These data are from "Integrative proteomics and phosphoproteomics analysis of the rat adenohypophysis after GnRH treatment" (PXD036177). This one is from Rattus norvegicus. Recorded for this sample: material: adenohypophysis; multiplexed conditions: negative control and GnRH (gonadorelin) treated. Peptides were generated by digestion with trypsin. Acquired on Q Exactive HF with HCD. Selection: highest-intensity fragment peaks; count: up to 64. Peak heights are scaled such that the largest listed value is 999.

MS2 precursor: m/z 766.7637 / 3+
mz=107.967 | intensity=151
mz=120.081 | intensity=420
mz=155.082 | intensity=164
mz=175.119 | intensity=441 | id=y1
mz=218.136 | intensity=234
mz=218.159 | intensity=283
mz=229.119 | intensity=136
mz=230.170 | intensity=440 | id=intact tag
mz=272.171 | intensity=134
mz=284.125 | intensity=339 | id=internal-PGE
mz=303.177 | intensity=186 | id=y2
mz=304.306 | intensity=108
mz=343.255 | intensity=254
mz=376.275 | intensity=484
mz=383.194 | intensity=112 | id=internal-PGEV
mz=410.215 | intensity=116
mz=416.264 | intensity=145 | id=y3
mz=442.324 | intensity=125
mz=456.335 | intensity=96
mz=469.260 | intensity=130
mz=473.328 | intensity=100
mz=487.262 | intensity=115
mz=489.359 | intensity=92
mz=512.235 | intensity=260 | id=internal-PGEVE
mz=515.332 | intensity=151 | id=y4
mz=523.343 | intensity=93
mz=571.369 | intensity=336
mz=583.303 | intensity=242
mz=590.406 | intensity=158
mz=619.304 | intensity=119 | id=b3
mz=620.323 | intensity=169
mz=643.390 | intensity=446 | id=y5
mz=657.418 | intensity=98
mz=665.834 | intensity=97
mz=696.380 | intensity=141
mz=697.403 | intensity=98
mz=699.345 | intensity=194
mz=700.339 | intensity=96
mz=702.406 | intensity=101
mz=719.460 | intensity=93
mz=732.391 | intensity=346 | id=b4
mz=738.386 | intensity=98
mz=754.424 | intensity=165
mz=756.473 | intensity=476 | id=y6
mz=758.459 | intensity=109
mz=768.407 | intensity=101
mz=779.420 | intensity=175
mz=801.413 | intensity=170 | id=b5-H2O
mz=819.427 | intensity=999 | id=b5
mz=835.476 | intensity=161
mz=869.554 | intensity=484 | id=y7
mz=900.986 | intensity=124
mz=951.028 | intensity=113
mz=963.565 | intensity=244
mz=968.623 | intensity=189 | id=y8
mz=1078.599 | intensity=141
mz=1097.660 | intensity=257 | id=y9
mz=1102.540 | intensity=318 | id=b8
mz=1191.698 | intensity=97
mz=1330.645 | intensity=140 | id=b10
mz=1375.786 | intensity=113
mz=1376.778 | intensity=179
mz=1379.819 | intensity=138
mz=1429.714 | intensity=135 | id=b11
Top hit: [TMT6plex]-TQC[Carbamidomethyl]LSPGEVEVILQVIQR
Estimated probability: 99%
Lower-ranked matches: none close
Formula: C97[13C]4H173N26[15N]O31S | Error: +3.3 ppm | Explained intensity: 47% | Cleavages seen: 13 of 17 | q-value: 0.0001 | Order not shown by the fragments: T1-C3, P6-E8
Probably mixed in: [TMT6plex]-LLDMIETLK[TMT6plex] (2+, m/z 767.47): y1 376.275, b2 456.335, y2 489.359, b3 571.369, y3 590.406, b4 702.406, y7 1078.599